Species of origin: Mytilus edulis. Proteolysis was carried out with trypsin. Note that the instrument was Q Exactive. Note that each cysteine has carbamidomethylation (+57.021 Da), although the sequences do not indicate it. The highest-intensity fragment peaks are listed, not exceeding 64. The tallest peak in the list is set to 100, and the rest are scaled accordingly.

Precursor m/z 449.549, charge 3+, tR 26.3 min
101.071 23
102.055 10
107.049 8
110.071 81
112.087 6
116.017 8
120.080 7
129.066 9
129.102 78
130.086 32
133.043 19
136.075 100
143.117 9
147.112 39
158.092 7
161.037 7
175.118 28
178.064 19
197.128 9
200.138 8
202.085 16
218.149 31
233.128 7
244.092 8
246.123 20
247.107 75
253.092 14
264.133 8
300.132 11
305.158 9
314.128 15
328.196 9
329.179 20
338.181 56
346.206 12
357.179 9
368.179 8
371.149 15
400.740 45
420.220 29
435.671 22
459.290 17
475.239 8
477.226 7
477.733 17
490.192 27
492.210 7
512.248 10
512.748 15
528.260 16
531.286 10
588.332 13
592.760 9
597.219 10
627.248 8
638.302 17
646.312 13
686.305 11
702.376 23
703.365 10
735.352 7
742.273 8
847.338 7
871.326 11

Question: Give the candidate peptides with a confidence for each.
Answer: QYTDHNELQAK
Posterior probability: 99%
Other candidates: n/a

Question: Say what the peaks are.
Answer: 101.07 [a1], 102.06 [imm E], 110.07 [imm H], 129.10 [y1-H2O], 130.09 [y1-NH3], 136.08 [imm Y], 147.11 [y1], 200.14 [y2-H2O], 218.15 [y2], 244.09 [internal-NE], 253.09 [internal-DH], 264.13 [a2], 314.13 [b5-H2O++], 328.20 [y3-H2O], 329.18 [y3-NH3], 346.21 [y3], 371.15 [b6-H2O++], 420.22 [y7++], 435.67 [b7-H2O++], 459.29 [y4], 477.73 [y8++], 490.19 [b4-H2O], 492.21 [b8-H2O++], 528.26 [y9++], 588.33 [y5], 627.25 [b5-H2O], 702.38 [y6], 742.27 [b6-NH3], 871.33 [b7-NH3]